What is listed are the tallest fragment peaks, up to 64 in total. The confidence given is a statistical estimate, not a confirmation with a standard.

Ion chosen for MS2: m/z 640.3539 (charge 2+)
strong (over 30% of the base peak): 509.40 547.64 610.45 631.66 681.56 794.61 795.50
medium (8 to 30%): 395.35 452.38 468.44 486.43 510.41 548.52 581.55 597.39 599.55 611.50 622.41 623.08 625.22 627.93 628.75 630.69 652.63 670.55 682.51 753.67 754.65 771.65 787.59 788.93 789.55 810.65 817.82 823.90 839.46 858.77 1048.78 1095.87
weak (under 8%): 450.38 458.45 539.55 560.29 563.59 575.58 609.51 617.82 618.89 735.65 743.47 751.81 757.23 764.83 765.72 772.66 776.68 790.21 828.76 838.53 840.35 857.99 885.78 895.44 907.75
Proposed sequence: ALSTILATGGYGR - 0.99
Formula: C56H94N16O18 | Calculated mass: 1278.6932 Da | Error: +0.0 ppm | Matched intensity: 64% | Backbone bonds with an ion: 8 of 12 | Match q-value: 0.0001 | Order not fixed by the main ion series: A1-T4, G12-R13
Fragment ions:
- 395.35: y3
- 452.38: y4
- 509.40: y5
- 610.45: y6
- 681.56: y7
- 794.61: y8
- 907.75: y9
- 486.43: b5
- 599.55: b6
- 670.55: b7
- 771.65: b8
- 828.76: b9
- 885.78: b10
- 1048.78: b11
- 776.68: y8-H2O
- 468.44: b5-H2O
- 581.55: b6-H2O
- 652.63: b7-H2O
- 753.67: b8-H2O
- 810.65: b9-H2O
- 458.45: a5
- 631.66: precursor-H2O++
- 510.41: y5 iso1
- 611.50: y6 iso1
- 682.51: y7 iso1
- 754.65: b8-H2O iso1
- 772.66: b8 iso1
- 795.50: y8 iso1

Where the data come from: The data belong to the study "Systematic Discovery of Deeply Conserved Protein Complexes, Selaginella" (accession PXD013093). The material is from Selaginella moellendorffii. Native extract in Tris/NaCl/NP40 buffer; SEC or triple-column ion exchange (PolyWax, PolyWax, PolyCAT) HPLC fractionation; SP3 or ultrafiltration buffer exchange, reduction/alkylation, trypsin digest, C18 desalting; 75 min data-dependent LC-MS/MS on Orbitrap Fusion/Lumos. Experimental condition: run type: fraction series; material: green tissue; extract: native protein extract, size exclusion chromatography; fraction: SEC fraction 26. The peptides come from proteins digested with trypsin. Source instrument: Orbitrap Fusion Lumos. Expect fragment mass errors of up to 0.5 m/z.